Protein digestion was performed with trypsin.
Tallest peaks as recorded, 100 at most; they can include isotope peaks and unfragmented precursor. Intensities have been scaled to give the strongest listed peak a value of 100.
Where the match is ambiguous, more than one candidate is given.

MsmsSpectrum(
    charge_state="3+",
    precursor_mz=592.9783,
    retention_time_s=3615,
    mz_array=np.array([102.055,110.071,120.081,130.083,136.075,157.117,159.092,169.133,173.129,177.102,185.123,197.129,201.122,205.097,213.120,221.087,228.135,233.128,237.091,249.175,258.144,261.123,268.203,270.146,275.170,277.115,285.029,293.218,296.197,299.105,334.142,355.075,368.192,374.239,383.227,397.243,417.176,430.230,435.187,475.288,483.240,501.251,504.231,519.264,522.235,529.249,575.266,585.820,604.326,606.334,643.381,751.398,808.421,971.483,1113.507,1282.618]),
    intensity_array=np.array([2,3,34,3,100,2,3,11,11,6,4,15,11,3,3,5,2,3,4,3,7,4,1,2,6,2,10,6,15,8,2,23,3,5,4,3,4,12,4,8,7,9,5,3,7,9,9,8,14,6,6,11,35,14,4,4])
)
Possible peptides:
  ISPVVFYYGFETVQK - high
Mods: none
Elemental formula: C87H125N17O23
Share of listed intensity explained: 64%
Cleavages seen: 10 of 14
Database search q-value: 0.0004
Residues the ladder does not order: I1-S2, P3-V4, V5-F6, Q14-K15
What each peak is:
136.075 → immonium Y
808.421 → y7
120.081 → immonium F
197.129 → internal PV
296.197 → internal PVV
971.483 → y8
604.326 → y5
173.129 → a2
751.398 → y6
169.133 → internal PV-CO
201.122 → b2
475.288 → y4
258.144 → y2-NH3
643.381 → b6
177.102 → internal GF-CO
275.170 → y2
374.239 → y3
383.227 → internal SPVV
435.187 → internal GFET
397.243 → b4
205.097 → internal GF
102.055 → immonium E
228.135 → internal VQ